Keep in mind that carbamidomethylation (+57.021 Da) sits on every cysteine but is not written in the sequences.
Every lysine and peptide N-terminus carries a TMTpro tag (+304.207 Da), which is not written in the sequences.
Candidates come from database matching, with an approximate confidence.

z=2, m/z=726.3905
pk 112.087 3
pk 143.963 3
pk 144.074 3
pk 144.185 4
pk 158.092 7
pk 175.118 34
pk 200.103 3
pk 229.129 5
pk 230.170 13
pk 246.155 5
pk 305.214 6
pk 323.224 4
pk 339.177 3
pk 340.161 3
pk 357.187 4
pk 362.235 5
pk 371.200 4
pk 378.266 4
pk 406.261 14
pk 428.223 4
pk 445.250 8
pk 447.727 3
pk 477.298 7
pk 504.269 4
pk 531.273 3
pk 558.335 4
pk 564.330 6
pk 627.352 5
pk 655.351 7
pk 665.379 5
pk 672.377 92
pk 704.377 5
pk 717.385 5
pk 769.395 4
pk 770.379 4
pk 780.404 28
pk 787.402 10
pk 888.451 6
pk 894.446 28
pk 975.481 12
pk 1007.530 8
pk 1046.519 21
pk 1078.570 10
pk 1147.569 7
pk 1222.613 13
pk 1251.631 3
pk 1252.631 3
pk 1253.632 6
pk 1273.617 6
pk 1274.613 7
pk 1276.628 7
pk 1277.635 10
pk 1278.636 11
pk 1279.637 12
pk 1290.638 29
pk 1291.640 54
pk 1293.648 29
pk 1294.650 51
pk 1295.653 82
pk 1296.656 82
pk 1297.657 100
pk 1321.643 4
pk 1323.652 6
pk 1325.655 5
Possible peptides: {"TASTN(deam)NIAQAR": "very high"}
Modifications: deamidation on N5; Elemental formula: C53[13C]7H103N17[15N]2O22; Calculated monoisotopic mass: 1450.7701 Da; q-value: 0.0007; Protein match: Guanine nucleotide-binding protein G(I)/G(S)/G(O) subunit gamma-12 (GNG12, Q9UBI6); Residues: 5-15; Neutral mass: 1450.766 Da
Peak identities:
pk 112.087 3 <immonium R-NH3>
pk 143.963 3 <unknown>
pk 144.074 3 <unknown>
pk 144.185 4 <unknown>
pk 158.092 7 <y1-NH3>
pk 175.118 34 <y1>
pk 200.103 3 <unknown>
pk 229.129 5 <y2-NH3>
pk 230.170 13 <unknown>
pk 246.155 5 <y2>
pk 305.214 6 <whole tag>
pk 323.224 4 <unknown>
pk 339.177 3 <unknown>
pk 340.161 3 <unknown>
pk 357.187 4 <y3-NH3>
pk 362.235 5 <unknown>
pk 371.200 4 <unknown>
pk 378.266 4 <a1>
pk 406.261 14 <b1>
pk 428.223 4 <y4-NH3>
pk 445.250 8 <y4>
pk 447.727 3 <unknown>
pk 477.298 7 <b2>
pk 504.269 4 <unknown>
pk 531.273 3 <unknown>
pk 558.335 4 <y5>
pk 564.330 6 <b3>
pk 627.352 5 <unknown>
pk 655.351 7 <y6-NH3>
pk 665.379 5 <b4>
pk 672.377 92 <y6>
pk 704.377 5 <unknown>
pk 717.385 5 <parent-H2O(2+)>
pk 769.395 4 <unknown>
pk 770.379 4 <y7-NH3>
pk 780.404 28 <b5>
pk 787.402 10 <y7>
pk 888.451 6 <y8>
pk 894.446 28 <b6>
pk 975.481 12 <y9>
pk 1007.530 8 <b7>
pk 1046.519 21 <y10>
pk 1078.570 10 <b8>
pk 1147.569 7 <unknown>
pk 1222.613 13 <unknown>
pk 1251.631 3 <unknown>
pk 1252.631 3 <unknown>
pk 1253.632 6 <unknown>
pk 1273.617 6 <unknown>
pk 1274.613 7 <unknown>
pk 1276.628 7 <unknown>
pk 1277.635 10 <unknown>
pk 1278.636 11 <unknown>
pk 1279.637 12 <unknown>
pk 1290.638 29 <unknown>
pk 1291.640 54 <unknown>
pk 1293.648 29 <unknown>
pk 1294.650 51 <unknown>
pk 1295.653 82 <unknown>
pk 1296.656 82 <unknown>
pk 1297.657 100 <unknown>
pk 1321.643 4 <unknown>
pk 1323.652 6 <unknown>
pk 1325.655 5 <unknown>

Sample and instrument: This sample is of Homo sapiens origin. Proteins were subjected to digestion with trypsin. Fragmentation was carried out by HCD, with Orbitrap Exploris 480 as the instrument.